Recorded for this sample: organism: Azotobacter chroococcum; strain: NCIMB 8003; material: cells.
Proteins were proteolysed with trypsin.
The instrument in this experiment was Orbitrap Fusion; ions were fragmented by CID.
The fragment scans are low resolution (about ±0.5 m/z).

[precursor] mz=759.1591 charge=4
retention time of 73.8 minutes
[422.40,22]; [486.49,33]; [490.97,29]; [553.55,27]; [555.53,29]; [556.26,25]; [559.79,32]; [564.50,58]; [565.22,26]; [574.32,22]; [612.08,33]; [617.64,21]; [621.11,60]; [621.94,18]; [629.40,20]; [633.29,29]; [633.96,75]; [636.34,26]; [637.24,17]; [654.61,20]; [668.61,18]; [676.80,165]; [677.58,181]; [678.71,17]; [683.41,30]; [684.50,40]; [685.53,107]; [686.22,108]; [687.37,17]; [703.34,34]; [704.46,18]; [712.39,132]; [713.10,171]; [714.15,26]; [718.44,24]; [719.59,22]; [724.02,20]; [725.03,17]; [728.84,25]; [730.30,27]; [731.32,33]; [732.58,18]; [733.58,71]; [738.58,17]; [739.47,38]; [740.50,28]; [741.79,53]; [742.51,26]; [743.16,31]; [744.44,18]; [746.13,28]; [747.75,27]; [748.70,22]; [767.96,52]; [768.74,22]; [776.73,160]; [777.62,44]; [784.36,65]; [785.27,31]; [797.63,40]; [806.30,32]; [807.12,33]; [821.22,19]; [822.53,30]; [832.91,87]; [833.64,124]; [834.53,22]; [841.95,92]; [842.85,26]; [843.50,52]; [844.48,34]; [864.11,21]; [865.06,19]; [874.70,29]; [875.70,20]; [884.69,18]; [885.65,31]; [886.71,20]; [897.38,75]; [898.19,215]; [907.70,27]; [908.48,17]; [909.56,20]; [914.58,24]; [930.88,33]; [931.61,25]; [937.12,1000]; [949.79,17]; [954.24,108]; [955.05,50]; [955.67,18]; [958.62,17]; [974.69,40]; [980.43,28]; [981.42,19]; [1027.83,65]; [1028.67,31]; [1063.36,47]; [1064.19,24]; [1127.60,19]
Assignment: LLSVRDPQAFLELQASFFKPNEQAER (75%); or IISVRDPQAFLELQASFFKPNEQAER (20%)
These differ only by I and L, which have the same mass.
Marked peaks (best match):
- 843.50: y7
- 676.80: y11 2+
- 712.39: y12 2+
- 776.73: y13 2+
- 954.24: y16 2+
- 684.50: b6
- 841.95: b15 2+
- 685.53: b12 2+ or y17 3+
- 844.48: y7 M+1